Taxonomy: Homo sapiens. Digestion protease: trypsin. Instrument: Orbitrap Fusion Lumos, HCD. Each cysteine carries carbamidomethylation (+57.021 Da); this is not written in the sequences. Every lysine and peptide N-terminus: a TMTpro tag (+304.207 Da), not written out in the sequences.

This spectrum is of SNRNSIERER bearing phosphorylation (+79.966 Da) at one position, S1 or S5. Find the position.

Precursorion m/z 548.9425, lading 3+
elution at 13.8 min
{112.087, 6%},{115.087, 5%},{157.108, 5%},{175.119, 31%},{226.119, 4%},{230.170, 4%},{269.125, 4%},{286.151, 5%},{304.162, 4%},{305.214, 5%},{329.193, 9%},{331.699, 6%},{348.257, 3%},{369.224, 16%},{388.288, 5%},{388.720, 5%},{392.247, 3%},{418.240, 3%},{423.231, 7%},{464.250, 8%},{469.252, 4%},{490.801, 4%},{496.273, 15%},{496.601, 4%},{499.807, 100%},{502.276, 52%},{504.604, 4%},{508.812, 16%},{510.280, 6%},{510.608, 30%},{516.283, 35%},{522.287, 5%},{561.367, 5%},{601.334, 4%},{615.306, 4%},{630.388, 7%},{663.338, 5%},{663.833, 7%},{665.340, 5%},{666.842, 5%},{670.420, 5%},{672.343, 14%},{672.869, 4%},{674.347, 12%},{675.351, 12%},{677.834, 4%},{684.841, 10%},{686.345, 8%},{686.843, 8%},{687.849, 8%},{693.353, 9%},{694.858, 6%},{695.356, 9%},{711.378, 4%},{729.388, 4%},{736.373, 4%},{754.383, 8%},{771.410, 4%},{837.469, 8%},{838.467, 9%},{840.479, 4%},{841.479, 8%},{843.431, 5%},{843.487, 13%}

b3²⁺ at 331.699, b4²⁺ at 388.720 and b1 at 392.247 can be matched with the modification on S5, but not with it on S1. The modified site is S5, giving SNRNS(+79.97)IERER.

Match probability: 0.99
Ion assignments: R-NH3 immonium (112.087), y1-H2O (157.108), y1 (175.119), y2-H2O (286.151), y2 (304.162), cleaved tag (305.214), b3²⁺ (331.699), b4²⁺ (388.720), b1 (392.247), b5-H3PO4²⁺ (423.231), parent-H3PO4³⁺ (516.283), y6-H3PO4 (771.410)